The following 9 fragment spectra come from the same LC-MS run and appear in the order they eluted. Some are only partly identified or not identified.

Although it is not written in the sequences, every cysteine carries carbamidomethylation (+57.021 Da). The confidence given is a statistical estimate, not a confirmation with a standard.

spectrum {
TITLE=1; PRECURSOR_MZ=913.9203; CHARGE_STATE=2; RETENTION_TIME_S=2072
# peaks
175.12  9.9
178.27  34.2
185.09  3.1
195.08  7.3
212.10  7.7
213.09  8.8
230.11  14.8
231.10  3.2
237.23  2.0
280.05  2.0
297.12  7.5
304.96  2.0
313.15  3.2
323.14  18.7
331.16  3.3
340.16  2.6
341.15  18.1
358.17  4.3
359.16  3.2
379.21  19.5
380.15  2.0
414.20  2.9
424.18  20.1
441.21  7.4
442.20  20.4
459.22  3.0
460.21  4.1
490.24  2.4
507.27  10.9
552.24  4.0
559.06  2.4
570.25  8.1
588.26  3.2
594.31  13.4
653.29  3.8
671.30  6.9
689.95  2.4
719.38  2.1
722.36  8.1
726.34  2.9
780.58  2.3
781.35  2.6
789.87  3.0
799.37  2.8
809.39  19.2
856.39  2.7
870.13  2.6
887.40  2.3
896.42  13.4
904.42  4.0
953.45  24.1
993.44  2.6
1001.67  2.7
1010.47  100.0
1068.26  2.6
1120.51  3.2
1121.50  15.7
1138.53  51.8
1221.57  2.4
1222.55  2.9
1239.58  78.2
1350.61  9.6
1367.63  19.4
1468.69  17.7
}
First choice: Q(deam)TQTQTQGGSSQSQGFR
Posterior probability: 90%
Backbone bonds with an ion: 14 of 16
Fragment assignments: 1010.47 is y10; 1239.58 is y12; 1138.53 is y11; 953.45 is y9; 442.20 is b4-H2O; 379.21 is y3; 1367.63 is y13; 809.39 is y7; 341.15 is b3-H2O; 1468.69 is y14; 1121.50 is y11-NH3; 230.11 is internal TQ; 594.31 is y5; 896.42 is y8; 507.27 is y4; 175.12 is y1; 1350.61 is y13-NH3; 213.09 is b2-H2O; 722.36 is y6; 570.25 is b5-H2O; 212.10 is internal TQ-H2O; 671.30 is b6-H2O; 358.17 is internal QTQ; 460.21 is b4; 331.16 is a3; 1120.51 is y11-H2O; 359.16 is b3; 231.10 is b2; 588.26 is b5; 459.22 is internal TQTQ; 789.87 is y15-H2O^2; 1222.55 is y12-NH3; 799.37 is b7-H2O; 856.39 is b8-H2O; 993.44 is y10-NH3; 340.16 is internal QTQ-H2O; 1221.57 is y12-H2O; 490.24 is y4-NH3

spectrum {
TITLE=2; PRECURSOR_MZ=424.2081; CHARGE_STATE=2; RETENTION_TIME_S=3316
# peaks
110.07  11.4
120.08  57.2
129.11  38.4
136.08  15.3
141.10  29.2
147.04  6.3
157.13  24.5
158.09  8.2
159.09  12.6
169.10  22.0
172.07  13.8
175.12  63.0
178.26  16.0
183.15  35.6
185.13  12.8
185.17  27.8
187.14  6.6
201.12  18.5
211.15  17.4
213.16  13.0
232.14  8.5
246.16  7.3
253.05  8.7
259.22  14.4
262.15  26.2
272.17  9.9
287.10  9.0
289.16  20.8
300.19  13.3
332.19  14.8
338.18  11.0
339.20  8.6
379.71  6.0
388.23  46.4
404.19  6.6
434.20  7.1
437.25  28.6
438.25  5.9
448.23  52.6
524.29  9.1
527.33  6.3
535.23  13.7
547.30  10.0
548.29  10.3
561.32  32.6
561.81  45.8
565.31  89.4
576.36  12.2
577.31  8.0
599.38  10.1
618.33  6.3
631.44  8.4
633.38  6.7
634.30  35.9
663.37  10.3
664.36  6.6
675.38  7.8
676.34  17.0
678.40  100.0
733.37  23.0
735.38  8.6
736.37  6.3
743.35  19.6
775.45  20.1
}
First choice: NGDIWSR
Posterior probability: 99%
Backbone bonds with an ion: 6 of 6
Fragment assignments: 175.12 is y1; 448.23 is y3; 561.32 is y4; 262.15 is y2; 733.37 is y6; 676.34 is y5; 172.07 is b2; 159.09 is imm. W; 287.10 is b3; 158.09 is y1-NH3

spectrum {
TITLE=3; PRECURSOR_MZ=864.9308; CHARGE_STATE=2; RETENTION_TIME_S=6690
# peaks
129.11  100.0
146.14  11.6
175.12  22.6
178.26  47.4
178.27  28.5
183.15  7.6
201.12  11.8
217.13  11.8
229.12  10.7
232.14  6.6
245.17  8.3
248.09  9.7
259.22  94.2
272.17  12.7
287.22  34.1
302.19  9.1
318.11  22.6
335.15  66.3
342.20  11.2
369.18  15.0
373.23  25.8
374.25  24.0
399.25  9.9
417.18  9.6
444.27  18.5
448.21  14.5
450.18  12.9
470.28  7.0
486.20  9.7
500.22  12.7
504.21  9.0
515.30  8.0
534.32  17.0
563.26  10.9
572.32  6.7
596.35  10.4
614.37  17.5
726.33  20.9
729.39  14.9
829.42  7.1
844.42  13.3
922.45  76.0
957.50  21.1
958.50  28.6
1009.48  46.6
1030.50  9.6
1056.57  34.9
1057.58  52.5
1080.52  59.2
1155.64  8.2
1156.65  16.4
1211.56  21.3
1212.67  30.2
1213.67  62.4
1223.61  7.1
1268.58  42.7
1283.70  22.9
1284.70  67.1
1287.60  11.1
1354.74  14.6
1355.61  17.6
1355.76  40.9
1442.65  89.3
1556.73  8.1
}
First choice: DLLVEQ(deam)GEM(ox)TPAPVGR
Posterior probability: 50%
Other contenders: DLLVEQGEM(ox)TPAPVGR with an M+1 precursor (5%)
Fragment assignments for the first candidate: 175.12 is y1; 201.12 is a2; 342.20 is b3; 229.12 is b2; 596.35 is y6; 1030.50 is y10; 232.14 is y2

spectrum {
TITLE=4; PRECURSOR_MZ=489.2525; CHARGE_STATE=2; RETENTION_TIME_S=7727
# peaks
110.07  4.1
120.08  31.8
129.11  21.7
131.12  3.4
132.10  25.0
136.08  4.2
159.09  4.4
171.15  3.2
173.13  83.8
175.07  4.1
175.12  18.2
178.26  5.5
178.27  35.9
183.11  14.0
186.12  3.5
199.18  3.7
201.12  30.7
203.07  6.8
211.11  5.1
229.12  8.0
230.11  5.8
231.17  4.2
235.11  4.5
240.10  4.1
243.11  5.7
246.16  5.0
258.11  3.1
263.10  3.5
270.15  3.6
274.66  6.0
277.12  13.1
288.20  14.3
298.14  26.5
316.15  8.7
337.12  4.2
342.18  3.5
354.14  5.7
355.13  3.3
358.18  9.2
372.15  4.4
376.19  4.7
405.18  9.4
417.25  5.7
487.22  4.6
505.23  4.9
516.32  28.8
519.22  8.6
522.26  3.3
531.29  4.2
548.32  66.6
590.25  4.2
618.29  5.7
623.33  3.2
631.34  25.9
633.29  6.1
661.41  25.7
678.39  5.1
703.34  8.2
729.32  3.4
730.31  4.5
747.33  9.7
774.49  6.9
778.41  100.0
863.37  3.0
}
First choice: EVFEQNVL
Posterior probability: 90%
Backbone bonds with an ion: 6 of 7
Cleavage: one end was not made by the enzyme
Fragment assignments: 120.08 is imm. F; 201.12 is a2; 132.10 is y1; 747.33 is b6; 358.18 is b3-H2O; 229.12 is b2; 633.29 is b5; 211.11 is b2-H2O; 505.23 is b4; 376.19 is b3; 487.22 is b4-H2O; 730.31 is b6-NH3; 231.17 is y2; 729.32 is b6-H2O

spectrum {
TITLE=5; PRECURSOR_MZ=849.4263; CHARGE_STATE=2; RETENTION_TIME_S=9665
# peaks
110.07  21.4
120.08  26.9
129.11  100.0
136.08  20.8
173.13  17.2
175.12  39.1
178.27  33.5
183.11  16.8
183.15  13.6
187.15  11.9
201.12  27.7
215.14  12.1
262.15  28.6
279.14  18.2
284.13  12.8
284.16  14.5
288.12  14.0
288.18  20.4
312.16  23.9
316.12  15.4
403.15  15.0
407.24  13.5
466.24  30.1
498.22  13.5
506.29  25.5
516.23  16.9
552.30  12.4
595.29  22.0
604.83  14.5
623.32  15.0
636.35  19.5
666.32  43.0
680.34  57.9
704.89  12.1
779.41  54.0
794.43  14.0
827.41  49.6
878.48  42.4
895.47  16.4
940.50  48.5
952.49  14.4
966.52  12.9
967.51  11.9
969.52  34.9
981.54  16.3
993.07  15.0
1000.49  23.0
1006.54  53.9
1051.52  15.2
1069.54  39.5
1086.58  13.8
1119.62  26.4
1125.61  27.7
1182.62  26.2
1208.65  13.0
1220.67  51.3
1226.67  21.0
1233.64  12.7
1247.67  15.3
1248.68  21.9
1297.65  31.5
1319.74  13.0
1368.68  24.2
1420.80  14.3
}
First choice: LSEADLELFGPHLQQ(deam)
Posterior probability: 85%
Other contenders: LSEADLELFGPHLQ(deam)Q (10%)
Backbone bonds with an ion: 9 of 14
Fragment assignments for the first candidate: 680.34 is y6; 827.41 is y7; 940.50 is y8; 1069.54 is y9; 1297.65 is y11; 201.12 is b2; 120.08 is imm. F; 1182.62 is y10; 1368.68 is y12; 312.16 is b3-H2O; 110.07 is imm. H; 173.13 is a2; 516.23 is b5; 183.11 is b2-H2O; 316.12 is internal EAD; 1051.52 is y9-H2O; 623.32 is y5; 403.15 is internal SEAD; 288.12 is internal SEA; 498.22 is b5-H2O

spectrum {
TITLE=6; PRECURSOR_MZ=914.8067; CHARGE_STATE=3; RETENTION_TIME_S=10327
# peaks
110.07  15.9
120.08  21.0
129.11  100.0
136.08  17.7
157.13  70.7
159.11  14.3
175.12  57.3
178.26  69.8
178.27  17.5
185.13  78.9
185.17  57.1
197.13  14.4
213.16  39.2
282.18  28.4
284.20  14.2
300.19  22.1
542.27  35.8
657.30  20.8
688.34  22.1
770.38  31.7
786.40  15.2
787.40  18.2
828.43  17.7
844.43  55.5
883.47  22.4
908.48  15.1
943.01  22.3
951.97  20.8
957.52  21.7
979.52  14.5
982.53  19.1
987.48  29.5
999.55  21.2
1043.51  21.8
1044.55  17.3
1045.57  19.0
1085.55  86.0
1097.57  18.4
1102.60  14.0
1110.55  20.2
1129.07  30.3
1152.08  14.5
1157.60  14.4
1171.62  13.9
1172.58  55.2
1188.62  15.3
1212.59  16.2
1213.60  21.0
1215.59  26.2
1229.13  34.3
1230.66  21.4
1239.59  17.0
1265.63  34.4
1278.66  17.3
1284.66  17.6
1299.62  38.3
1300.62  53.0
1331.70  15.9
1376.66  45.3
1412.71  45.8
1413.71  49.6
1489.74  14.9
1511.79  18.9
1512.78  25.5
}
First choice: RDVVSEAASQLGAQLEEIGVQAENAR with an M+2 precursor
Posterior probability: 90%
Backbone bonds with an ion: 11 of 25
Fragment assignments: 129.11 is a1; 175.12 is y1; 844.43 is y8; 1413.71 is b14 iso1; 1412.71 is b14; 542.27 is y5-H2O; 770.38 is y7-NH3; 1215.59 is y11; 688.34 is y6; 1043.51 is b10; 957.52 is y9; 1213.60 is b12; 787.40 is y7; 828.43 is b8; 1284.66 is b13; 1239.59 is b24-NH3^2

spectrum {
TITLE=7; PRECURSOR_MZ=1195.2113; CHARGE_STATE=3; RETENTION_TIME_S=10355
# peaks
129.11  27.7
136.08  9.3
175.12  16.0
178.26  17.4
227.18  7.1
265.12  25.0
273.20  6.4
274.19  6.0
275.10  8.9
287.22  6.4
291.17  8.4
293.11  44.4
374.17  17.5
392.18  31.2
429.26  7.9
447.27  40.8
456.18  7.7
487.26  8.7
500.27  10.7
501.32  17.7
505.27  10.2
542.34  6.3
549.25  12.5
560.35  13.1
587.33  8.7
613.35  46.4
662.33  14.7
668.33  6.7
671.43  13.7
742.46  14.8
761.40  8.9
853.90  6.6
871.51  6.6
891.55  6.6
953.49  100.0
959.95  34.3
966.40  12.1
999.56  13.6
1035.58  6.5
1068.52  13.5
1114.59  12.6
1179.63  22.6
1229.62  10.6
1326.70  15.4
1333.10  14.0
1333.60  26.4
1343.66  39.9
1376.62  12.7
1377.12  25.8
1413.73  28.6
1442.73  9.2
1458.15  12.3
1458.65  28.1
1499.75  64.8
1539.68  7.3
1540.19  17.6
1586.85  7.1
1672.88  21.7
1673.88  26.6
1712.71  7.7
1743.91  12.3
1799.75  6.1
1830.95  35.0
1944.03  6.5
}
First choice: EYVLYYSPELYEDPDRGYFDDPGADLPPMR with an M+1 precursor
Posterior probability: 90%
Backbone bonds with an ion: 13 of 29
Fragment assignments: 953.49 is y9; 613.35 is y5; 293.11 is b2; 959.95 is y17^2; 392.18 is b3; 1458.65 is y25^2 iso1; 1333.60 is y23^2 iso1; 1377.12 is y24^2 iso1; 265.12 is a2; 1540.19 is y26^2 iso1; 374.17 is b3-H2O; 175.12 is y1; 1333.10 is y23^2; 1068.52 is y10; 1376.62 is y24^2; 1458.15 is y25^2; 500.27 is y4; 505.27 is b4; 136.08 is imm. Y; 275.10 is b2-H2O; 487.26 is b4-H2O; 1539.68 is y26^2; 668.33 is b5; 853.90 is y15^2

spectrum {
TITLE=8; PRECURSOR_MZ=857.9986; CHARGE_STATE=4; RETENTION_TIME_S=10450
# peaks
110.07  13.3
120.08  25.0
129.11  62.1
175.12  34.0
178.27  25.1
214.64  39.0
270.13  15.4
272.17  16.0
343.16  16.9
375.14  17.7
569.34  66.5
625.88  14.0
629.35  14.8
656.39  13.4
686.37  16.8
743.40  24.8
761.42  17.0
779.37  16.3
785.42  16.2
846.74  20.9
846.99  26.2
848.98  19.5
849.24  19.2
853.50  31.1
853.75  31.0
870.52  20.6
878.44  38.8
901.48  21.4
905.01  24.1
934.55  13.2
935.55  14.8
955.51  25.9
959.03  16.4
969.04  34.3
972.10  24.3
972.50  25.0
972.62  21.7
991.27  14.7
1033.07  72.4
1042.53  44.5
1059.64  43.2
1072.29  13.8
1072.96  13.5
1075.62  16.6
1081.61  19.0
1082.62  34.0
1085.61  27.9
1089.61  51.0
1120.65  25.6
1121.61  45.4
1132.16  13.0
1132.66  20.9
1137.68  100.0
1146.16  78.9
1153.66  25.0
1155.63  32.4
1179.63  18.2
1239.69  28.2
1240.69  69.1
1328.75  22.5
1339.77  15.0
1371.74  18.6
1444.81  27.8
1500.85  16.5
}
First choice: GRDETLLLGAATMRPILQQILPGITIVERPR with an M+1 precursor
Posterior probability: 90%
Backbone bonds with an ion: 13 of 30
Fragment assignments: 1137.68 is y10; 1146.16 is b21^2; 1033.07 is b19^2; 569.34 is y10^2; 1089.61 is b20^2; 214.64 is y3^2; 969.04 is b18^2; 175.12 is y1; 853.50 is b24^3; 1120.65 is y10-NH3; 743.40 is b14^2; 972.10 is y17^2; 905.01 is b17^2; 870.52 is y7; 1500.85 is b28^2; 785.42 is b7; 272.17 is y2; 625.88 is y11^2; 1072.29 is y29^3; 656.39 is y5

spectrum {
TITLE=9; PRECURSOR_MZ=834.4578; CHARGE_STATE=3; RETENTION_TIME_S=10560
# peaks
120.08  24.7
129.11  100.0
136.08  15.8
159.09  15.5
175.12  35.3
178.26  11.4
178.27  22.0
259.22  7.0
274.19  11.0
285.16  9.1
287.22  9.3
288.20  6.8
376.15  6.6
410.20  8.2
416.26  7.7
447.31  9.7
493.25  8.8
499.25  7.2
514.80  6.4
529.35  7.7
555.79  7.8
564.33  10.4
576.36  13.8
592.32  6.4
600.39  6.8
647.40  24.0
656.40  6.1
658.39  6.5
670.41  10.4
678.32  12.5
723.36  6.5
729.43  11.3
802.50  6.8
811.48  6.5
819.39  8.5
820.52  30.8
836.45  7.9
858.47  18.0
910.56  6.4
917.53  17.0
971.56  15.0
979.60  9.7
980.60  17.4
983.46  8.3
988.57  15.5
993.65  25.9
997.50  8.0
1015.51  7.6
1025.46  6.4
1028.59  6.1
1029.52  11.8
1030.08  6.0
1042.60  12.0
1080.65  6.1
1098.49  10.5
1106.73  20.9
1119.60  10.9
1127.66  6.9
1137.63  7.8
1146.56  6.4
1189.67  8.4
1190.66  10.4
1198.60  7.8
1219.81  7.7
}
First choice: QGVPTIINPYDLFALEEALQLR with an M+1 precursor
Posterior probability: 99%
Backbone bonds with an ion: 12 of 21
Fragment assignments: 175.12 is y1; 120.08 is imm. F; 858.47 is y7; 136.08 is imm. Y; 971.56 is y8; 1042.60 is y9; 729.43 is y6; 285.16 is b3; 1189.67 is y10; 1198.60 is b11; 416.26 is y3; 529.35 is y4; 288.20 is y2; 600.39 is y5; 376.15 is internal PYD

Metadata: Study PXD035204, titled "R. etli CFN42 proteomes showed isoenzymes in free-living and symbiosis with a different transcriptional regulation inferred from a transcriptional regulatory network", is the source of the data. The material is from Rhizobium etli CFN 42. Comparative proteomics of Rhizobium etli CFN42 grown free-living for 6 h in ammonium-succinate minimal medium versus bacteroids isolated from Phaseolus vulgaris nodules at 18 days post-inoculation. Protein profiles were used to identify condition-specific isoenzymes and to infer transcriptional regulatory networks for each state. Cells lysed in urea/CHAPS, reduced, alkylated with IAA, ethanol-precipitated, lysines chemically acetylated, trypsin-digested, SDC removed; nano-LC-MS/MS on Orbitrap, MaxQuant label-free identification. Sample conditions: strain: CFN42; material: bacteroids from root nodules; setting: symbiosis with Phaseolus vulgaris; time: 18 days post-inoculation. enzyme=trypsin. Fragmentation by HCD; spectra measured on LTQ.